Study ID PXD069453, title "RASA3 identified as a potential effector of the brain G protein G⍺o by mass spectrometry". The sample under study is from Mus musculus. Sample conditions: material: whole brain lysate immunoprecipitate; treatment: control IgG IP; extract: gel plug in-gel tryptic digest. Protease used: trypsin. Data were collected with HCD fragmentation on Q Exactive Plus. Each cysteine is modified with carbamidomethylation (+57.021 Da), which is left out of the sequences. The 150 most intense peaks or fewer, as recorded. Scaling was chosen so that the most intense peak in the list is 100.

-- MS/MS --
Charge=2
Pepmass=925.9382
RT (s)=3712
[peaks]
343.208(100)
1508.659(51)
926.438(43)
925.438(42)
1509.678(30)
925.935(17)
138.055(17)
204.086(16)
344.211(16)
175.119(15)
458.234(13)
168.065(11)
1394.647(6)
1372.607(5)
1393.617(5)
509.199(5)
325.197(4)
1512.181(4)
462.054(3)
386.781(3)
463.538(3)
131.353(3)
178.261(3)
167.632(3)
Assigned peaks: [(175.119, "y1+ +R"), (343.208, "y3+ +PA"), (458.234, "y4+ +D"), (1393.617, "b11+"), (1508.659, "b12+ +D"), (325.197, "y3-H2O+"), (925.935, "precursor++"), (344.211, "y3+ 13C")]
Putative peptide: EVDEYKNFRPDDPAR (0.60)
Precursor neutral mass: 1849.862 Da